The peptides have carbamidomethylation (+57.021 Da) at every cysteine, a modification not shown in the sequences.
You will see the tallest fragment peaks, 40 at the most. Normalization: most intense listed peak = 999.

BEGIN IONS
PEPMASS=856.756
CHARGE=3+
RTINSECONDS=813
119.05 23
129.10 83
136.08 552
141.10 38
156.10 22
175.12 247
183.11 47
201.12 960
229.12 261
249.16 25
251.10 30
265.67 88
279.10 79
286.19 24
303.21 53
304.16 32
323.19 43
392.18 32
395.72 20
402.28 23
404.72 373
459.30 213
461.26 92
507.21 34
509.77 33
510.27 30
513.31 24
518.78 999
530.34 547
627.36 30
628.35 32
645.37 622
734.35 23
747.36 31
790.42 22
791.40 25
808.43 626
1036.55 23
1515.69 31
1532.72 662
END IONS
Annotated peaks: y1 175.12 | y2 303.21 | y3 402.28 | y4 459.30 | y5 530.34 | y5 2+ 265.67 | y6 645.37 | y6 2+ 323.19 | y7 808.43 | y7 2+ 404.72 | y8 2+ 461.26 | y9 1036.55 | y9 2+ 518.78 | b2 229.12 | b13 1532.72 | y2-NH3 286.19 | y5-NH3 513.31 | y6-H2O 627.36 | y6-NH3 628.35 | y7-H2O 790.42 | y7-NH3 791.40 | y7-H2O 2+ 395.72 | y9-H2O 2+ 509.77 | y9-NH3 2+ 510.27 | b13-NH3 1515.69 | a2 201.12 | internal DY-CO 251.10 | internal DY 279.10 | internal IDY 392.18 | internal DLYD 507.21 | immonium Y 136.08
Candidate: [+42.0106]-SVIDYELIDQDAQDLYDAGVKR
ID confidence: 90%
Mods: acetylation on the N-terminus; Molecular formula: C112H174N28O41; Monoisotopic mass: 2567.2391 Da; Intensity explained: 95%; Protein: Putative annexin A2-like protein (ANXA2P2, A6NMY6); Position in protein: 184-205; Measured neutral mass: 2567.246 Da; Residues whose order the peaks leave open: S1-V2, I3-Q13

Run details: Derived from Homo sapiens. Conditions of this sample: strain: SW480; material: colon carcinoma cells; treatment: KP1537; extract: cytoplasmic fraction; method: shotgun LC-MS/MS, Q Exactive. Fragmentation: HCD.